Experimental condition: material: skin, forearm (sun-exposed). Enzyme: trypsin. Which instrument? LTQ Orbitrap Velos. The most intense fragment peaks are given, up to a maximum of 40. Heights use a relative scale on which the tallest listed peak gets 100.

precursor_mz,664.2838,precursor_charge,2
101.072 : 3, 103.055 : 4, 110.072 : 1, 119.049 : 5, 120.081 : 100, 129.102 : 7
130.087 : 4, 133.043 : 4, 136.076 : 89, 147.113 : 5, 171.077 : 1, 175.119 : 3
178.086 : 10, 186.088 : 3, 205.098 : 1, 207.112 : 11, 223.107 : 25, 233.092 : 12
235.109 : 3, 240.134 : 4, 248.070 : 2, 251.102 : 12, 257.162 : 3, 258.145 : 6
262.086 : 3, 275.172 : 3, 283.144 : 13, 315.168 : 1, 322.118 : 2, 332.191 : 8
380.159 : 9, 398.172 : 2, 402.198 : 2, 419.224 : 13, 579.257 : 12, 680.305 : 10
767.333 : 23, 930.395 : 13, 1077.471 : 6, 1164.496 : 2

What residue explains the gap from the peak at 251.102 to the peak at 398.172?
Between the peaks lies a gap of 147.070, matching phenylalanine (F), for which the residue mass is 147.068.

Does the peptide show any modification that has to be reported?
Yes, namely carbamidomethylation on C7.

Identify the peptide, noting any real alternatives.
YSFYSTC[Carbamidomethyl]SGQK
Probability correct: 99%

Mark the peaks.
Q immonium: 101.072
F immonium: 120.081
y1-18: 129.102
y1-17: 130.087
C(cam) immonium: 133.043
Y immonium: 136.076
y1: 147.113
GQ internal: 186.088
SF-28 internal: 207.112
a2: 223.107
b2-18: 233.092
SF internal: 235.109
C[Carbamidomethyl]S internal: 248.070
b2: 251.102
y2-18: 257.162
y2-17: 258.145
TC[Carbamidomethyl] internal: 262.086
y2: 275.172
y3-17: 315.168
y3: 332.191
b3-18: 380.159
b3: 398.172
y4-17: 402.198
y4: 419.224
y5: 579.257
y6: 680.305
y7: 767.333
y8: 930.395
y9: 1077.471
y10: 1164.496

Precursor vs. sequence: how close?
The mass error is -1.5 ppm, as the calculated m/z is 664.2848.

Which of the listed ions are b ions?
b2 and b3.

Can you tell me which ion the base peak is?
m/z 120.081 is labelled F immonium, which refers to the immonium ion of phenylalanine.

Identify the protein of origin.
Plakophilin-1 (PKP1, Q13835), residues 184 to 194.